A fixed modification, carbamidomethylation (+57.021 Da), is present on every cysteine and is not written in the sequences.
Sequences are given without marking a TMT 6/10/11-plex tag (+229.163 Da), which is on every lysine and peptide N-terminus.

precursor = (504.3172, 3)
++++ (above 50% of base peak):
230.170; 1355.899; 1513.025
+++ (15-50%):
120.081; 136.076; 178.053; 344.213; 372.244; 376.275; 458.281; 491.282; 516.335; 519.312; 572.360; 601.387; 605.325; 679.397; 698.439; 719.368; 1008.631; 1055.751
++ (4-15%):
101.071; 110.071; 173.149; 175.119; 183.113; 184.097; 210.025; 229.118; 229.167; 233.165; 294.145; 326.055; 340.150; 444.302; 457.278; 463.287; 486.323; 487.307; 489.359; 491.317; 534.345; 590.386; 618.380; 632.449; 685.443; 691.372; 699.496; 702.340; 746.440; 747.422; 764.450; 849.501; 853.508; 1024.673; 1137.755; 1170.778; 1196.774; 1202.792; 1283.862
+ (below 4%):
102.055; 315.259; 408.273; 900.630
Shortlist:
- TIQLQPPQK - probable
PTMs: only the fixed ones | Formula: C63[13C]8H121N15[15N]2O18 | Theoretical neutral mass: 1509.9285 Da | Mass error: +0.9 ppm | Explained intensity: 18% | Bond coverage: 6 of 8 | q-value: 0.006 | Source protein: Dual oxidase 1 (DUOX1, Q9NRD9) | Protein positions: 680-688 | Species: Homo sapiens
Peak assignments:
- imm. Q, 101.07
- tag ion, 230.17
- y1, 376.28
- b2, 444.30
- y2-H2O, 486.32
- y2-NH3, 487.31
- b3, 572.36
- y3, 601.39
- b4, 685.44
- y4, 698.44

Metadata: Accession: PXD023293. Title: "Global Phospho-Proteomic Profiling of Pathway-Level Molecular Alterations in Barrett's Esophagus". The sample originates from Homo sapiens. Biopsies lysed in 8 M urea, homogenized, reduced/alkylated, trypsin digested, TMT-11plex labelled and pooled; offline reverse-phase fractionation (discovery cohort); TiO2 phosphopeptide enrichment; Easy nLC 1200 nanoflow LC on Q Exactive HF-X, HCD; MaxQuant search. The sample: material: esophageal biopsy; multiplexed: Barrett's esophagus, paired adjacent normal and non-Barrett's control biopsies. Digestion: trypsin. Spectra were acquired on Q Exactive HF-X. Peaks come from MaxQuant's processed lists, in which most multiply charged fragments are given as 1+.